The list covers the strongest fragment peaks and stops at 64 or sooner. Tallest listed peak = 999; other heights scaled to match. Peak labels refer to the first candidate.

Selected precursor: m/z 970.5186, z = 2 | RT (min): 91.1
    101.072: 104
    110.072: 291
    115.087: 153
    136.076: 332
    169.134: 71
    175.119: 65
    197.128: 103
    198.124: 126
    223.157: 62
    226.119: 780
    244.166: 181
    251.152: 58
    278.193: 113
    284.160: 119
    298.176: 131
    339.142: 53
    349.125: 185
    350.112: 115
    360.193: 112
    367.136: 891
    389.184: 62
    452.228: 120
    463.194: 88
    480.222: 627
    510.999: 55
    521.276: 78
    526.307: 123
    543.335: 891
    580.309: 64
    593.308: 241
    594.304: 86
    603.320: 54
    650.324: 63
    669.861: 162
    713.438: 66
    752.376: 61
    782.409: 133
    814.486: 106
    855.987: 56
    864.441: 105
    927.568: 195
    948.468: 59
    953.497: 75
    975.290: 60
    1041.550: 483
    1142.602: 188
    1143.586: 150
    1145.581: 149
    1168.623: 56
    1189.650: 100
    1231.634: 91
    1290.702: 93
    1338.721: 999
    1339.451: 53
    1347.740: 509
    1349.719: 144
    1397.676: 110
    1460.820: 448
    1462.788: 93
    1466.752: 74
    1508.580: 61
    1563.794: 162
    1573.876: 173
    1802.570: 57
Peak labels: 110.072: Imm-H | 223.157: internal HL-28 | 251.152: internal HL | 278.193: y2 | 339.142: a3 | 349.125: b3-18 | 350.112: b3-17 | 367.136: b3 | 452.228: a4 | 463.194: b4-17 | 480.222: b4 | 526.307: y5-17 | 543.335: y5 | 593.308: b5 | 650.324: b6 | 713.438: y7 | 814.486: y8 | 855.987: y16^2 | 927.568: y9 | 1189.650: y11 | 1290.702: y12 | 1347.740: y13 | 1460.820: y14 | 1573.876: y15
Putative peptide: DNHLLGTFDLTGIPPAPR(+6)
Confidence: 99%
Close rivals: nothing close
Molecular formula: C81[13C]6H136N24O26 | Calculated mass: 1939.0259 Da | Explained intensity: 48% | Backbone bonds with an ion: 11 of 17 | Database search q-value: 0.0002 | Measured neutral mass: 1939.023 Da | Residues whose order the peaks leave open: D1-N2, F8-D9, G12-I13, P14-A16, P17-R18

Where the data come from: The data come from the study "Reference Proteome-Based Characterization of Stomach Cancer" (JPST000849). Taxon: Homo sapiens. Sample details: strain: SNU-1; material: cells; health: stomach cancer; fraction: fraction 7. Proteins were cut into peptides with trypsin. Instrument: Q Exactive; fragmentation: HCD.